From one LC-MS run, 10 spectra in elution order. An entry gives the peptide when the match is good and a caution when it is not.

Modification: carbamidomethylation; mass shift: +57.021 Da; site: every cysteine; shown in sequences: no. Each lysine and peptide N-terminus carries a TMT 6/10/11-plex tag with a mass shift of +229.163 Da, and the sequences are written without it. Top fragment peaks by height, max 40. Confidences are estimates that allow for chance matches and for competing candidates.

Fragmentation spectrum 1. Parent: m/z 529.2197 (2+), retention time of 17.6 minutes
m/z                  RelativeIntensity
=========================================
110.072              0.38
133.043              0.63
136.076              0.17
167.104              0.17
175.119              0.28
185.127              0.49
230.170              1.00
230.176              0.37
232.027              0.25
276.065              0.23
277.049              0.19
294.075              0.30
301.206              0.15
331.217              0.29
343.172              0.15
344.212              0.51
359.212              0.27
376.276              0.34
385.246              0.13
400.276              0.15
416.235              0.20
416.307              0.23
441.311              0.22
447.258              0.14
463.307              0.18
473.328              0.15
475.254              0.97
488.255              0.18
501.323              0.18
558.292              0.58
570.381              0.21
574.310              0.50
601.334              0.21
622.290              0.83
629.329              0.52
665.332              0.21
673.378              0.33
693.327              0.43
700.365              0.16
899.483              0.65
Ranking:
1. NMM(ox)AACD - very strong
Fragment ions:
- 133.043: Imm-C(cam)
- 230.170: tag ion
- 276.065: y_2-H2O
- 294.075: y_2
- 344.212: b_1
- 447.258: a_2
- 475.254: b_2
- 558.292: b_3-CH4SO
- 622.290: b_3
- 629.329: b_4-CH4SO
- 665.332: a_4
- 693.327: b_4
- 700.365: b_5-CH4SO

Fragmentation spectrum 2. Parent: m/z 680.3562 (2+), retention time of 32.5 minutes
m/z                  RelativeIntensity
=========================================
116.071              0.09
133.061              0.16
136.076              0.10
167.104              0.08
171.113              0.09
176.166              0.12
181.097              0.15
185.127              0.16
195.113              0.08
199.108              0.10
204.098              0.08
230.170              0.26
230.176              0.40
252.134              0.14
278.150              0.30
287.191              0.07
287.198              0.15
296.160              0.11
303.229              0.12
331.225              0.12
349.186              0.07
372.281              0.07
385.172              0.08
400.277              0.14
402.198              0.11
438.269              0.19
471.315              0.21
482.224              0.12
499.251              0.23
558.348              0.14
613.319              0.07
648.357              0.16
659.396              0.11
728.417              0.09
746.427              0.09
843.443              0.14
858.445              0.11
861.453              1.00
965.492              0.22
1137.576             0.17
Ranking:
1. GIASTSDPPTAN - strong
Fragment ions:
- 133.061: y_1
- 171.113: int. PT-CO
- 181.097: int. PT-H2O
- 185.127: int. IA
- 195.113: int. PP
- 199.108: int. PT
- 204.098: y_2
- 230.170: tag ion
- 278.150: int. PPT-H2O
- 287.191: b_1
- 296.160: int. PPT
- 372.281: a_2
- 385.172: y_4-NH3
- 400.277: b_2
- 402.198: y_4
- 471.315: b_3
- 482.224: y_5-NH3
- 499.251: y_5
- 558.348: b_4
- 659.396: b_5
- 728.417: b_6-H2O
- 746.427: b_6
- 843.443: b_7-H2O
- 861.453: b_7

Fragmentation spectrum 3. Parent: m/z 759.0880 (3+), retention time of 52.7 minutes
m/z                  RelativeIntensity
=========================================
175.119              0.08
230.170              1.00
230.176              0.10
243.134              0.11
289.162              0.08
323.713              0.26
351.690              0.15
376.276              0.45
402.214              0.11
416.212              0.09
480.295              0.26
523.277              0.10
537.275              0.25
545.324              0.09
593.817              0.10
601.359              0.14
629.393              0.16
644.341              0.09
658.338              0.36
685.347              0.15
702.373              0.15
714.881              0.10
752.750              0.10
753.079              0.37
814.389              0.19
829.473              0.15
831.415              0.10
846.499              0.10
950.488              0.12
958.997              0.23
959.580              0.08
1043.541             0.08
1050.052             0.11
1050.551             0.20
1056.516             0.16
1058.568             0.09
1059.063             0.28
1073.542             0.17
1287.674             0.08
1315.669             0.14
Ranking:
1. SNRDELELELAENRK isolated at M+1 - very strong
Fragment ions:
- 230.170: tag ion
- 243.134: int. EL
- 323.713: y_3++
- 351.690: b_4++
- 376.276: y_1
- 416.212: b_5++
- 480.295: y_6++
- 537.275: b_7++
- 593.817: b_8++
- 601.359: y_8++
- 629.393: y_3-NH3
- 658.338: b_9++
- 685.347: b_4-NH3
- 702.373: b_4
- 714.881: b_10++
- 752.750: precursor-H2O+++
- 753.079: precursor-NH3+++
- 814.389: b_5-NH3
- 829.473: y_5-NH3
- 831.415: b_5
- 846.499: y_5
- 959.580: y_6
- 1056.516: b_7-NH3
- 1073.542: b_7
- 1287.674: a_9
- 1315.669: b_9

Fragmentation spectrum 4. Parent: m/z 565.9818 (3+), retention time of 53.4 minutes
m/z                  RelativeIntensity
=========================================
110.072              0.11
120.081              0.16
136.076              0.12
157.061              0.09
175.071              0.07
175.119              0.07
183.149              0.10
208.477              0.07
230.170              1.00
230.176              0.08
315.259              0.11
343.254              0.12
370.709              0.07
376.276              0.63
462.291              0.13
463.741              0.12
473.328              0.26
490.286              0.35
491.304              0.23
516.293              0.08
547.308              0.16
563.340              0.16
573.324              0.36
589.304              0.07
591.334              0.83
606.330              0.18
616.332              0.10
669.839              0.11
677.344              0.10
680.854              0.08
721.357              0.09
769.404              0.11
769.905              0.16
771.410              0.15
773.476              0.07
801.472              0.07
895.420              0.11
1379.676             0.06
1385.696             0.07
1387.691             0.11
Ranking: no peptide assigned

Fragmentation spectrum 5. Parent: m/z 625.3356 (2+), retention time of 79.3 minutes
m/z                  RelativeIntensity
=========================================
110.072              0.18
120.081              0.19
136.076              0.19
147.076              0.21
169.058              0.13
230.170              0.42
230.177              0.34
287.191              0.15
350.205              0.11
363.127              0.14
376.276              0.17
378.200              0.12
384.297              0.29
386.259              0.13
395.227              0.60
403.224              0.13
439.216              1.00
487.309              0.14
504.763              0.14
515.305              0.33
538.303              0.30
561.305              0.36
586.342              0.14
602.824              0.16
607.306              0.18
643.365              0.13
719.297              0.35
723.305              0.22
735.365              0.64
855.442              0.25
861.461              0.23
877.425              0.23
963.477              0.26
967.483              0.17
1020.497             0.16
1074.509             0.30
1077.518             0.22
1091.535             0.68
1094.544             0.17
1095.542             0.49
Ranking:
1. GVEAGPDLLQ, carrying a sodium ion in place of a proton (+21.982 Da) at an undetermined site - strong
Fragment ions:
- 147.076: y_1
- 230.170: tag ion
- 287.191: b_1
- 363.127: int. AGPD(na)
- 386.259: b_2
- 487.309: a_3
- 515.305: b_3
- 586.342: b_4
- 607.306: y_5
- 643.365: b_5
- 735.365: y_7
- 877.425: b_7
- 963.477: y_9

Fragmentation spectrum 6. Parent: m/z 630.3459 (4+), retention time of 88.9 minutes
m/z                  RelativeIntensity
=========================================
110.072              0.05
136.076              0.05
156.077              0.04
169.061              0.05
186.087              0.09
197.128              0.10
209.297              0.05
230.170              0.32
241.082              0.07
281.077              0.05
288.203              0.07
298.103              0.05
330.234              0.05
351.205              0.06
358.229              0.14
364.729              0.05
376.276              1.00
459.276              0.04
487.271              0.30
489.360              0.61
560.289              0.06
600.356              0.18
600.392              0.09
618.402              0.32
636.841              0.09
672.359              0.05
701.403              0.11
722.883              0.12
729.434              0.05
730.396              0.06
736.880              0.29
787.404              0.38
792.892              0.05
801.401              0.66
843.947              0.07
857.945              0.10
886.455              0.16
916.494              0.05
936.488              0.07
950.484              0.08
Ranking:
1. QELTSQAERAEELGQELK isolated at M+1 - very strong
Fragment ions:
- 186.087: int. GQ
- 230.170: tag ion
- 330.234: a_1
- 358.229: b_1
- 364.729: y_4-H2O++
- 376.276: y_1
- 459.276: a_2
- 487.271: b_2
- 489.360: y_2
- 600.356: b_3
- 600.392: y_3-H2O
- 618.402: y_3
- 636.841: b_9++
- 672.359: b_10++
- 701.403: b_4
- 729.434: y_4-NH3
- 736.880: b_11++
- 792.892: b_12-NH3++
- 801.401: b_12++
- 857.945: b_13++
- 886.455: b_14++
- 916.494: b_6
- 950.484: b_15++

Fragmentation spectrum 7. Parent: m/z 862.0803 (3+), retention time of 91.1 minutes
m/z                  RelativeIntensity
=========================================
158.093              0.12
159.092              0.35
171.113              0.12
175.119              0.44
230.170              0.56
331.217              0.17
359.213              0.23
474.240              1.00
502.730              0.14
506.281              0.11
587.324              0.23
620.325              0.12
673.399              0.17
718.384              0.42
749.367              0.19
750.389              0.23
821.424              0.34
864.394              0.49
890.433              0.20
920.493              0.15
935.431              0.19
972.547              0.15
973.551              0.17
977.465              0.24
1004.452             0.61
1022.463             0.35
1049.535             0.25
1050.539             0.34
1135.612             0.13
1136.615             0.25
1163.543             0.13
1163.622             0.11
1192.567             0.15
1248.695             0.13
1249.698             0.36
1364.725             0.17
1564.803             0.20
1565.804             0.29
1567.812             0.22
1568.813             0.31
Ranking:
1. FEGGEDASVAVEWSGDGSGTLQR isolated at M+1 - very strong
Fragment ions:
- 158.093: y_1-NH3
- 159.092: Imm-W
- 175.119: y_1
- 230.170: tag ion
- 506.281: b_2
- 620.325: b_4
- 718.384: y_7
- 749.367: b_5
- 864.394: b_6
- 890.433: y_9
- 935.431: b_7
- 977.465: y_10
- 1004.452: b_8-H2O
- 1022.463: b_8
- 1163.543: y_11
- 1192.567: b_10

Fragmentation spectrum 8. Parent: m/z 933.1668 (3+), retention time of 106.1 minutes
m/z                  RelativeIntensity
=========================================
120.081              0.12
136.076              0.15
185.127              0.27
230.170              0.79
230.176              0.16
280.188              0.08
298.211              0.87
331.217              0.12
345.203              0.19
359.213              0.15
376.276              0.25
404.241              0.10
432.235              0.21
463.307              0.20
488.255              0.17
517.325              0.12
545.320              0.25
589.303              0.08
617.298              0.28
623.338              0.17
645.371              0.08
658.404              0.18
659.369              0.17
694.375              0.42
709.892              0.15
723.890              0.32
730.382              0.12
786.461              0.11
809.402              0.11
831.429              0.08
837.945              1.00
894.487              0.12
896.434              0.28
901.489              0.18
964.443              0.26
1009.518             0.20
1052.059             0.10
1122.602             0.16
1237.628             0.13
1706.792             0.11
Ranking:
1. EEEITKEEIDILSDACSK isolated at M+1 - very strong
Fragment ions:
- 230.170: tag ion
- 331.217: a_1
- 359.213: b_1
- 376.276: y_1
- 463.307: y_2
- 488.255: b_2
- 589.303: a_3
- 617.298: b_3
- 623.338: y_3
- 659.369: b_7++
- 694.375: y_4
- 723.890: b_8++
- 730.382: b_4
- 809.402: y_5
- 831.429: b_5
- 837.945: b_10++
- 894.487: b_11++
- 896.434: y_6
- 1009.518: y_7
- 1052.059: b_14++
- 1122.602: y_8
- 1237.628: y_9

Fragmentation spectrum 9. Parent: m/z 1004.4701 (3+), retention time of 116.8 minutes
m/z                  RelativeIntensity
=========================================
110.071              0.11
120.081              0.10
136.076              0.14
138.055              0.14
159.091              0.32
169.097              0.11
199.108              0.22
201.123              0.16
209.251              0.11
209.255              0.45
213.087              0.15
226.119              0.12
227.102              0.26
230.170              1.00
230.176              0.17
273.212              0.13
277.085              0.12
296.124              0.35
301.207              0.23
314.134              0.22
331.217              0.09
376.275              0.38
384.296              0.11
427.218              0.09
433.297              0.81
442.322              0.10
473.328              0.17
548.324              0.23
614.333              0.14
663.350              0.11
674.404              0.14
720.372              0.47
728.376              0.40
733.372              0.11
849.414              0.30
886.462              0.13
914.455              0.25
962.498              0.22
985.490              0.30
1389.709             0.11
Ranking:
1. APSENWAM(ox)EGGMDPESLLEGDDGK isolated at M+2 - weak
2. APSENWAMEGGM(ox)DPESLLEGDDGK isolated at M+2 - very weak
The peaks do not settle the modification site.
Fragment ions under the best match:
- 159.091: Imm-W
- 199.108: int. PE-CO
- 201.123: int. SL
- 213.087: int. DP
- 227.102: int. PE
- 230.170: tag ion
- 273.212: a_1
- 277.085: int. M(ox)E
- 296.124: int. PSE-H2O
- 301.207: b_1
- 314.134: int. PSE
- 376.275: y_1
- 427.218: int. PESL
- 433.297: y_2
- 548.324: y_3
- 614.333: b_4
- 663.350: y_4
- 720.372: y_5
- 728.376: b_5
- 849.414: y_6
- 886.462: a_6
- 914.455: b_6
- 962.498: y_7
- 985.490: b_7

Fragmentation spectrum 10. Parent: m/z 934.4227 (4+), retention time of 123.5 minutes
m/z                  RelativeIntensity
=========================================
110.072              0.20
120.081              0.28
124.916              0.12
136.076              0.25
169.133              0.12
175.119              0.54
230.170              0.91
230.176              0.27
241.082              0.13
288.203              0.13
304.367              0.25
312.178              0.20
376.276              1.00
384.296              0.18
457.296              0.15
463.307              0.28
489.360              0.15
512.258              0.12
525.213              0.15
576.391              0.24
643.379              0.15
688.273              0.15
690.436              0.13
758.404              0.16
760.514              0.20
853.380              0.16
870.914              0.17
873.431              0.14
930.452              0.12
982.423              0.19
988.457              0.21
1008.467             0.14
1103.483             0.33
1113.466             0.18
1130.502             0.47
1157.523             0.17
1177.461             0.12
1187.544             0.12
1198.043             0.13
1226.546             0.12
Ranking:
1. GGLWDDDDAPRPSQFEEDLALMEEM(ox)EAEHR isolated at M+1 - weak
2. GGLWDDDDAPRPSQFEEDLALM(ox)EEMEAEHR isolated at M+1 - weak
The peaks do not settle the modification site.
Fragment ions under the best match:
- 110.072: Imm-H
- 120.081: Imm-F
- 175.119: y_1
- 230.170: tag ion
- 312.178: y_2
- 457.296: b_3
- 512.258: y_4
- 643.379: b_4
- 758.404: b_5
- 853.380: y_7-CH4SO
- 873.431: b_6
- 982.423: y_8-CH4SO
- 988.457: b_7
- 1008.467: b_16++
- 1103.483: b_8
- 1113.466: y_9-CH4SO
- 1130.502: b_18++
- 1177.461: y_9
- 1226.546: y_10-CH4SO

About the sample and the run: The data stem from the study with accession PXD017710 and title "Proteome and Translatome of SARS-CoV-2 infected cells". Taxon: Homo sapiens. Sample conditions: run type: fraction series; material: cells; fraction: 2. Digestion: trypsin. Acquisition: HCD on Q Exactive HF.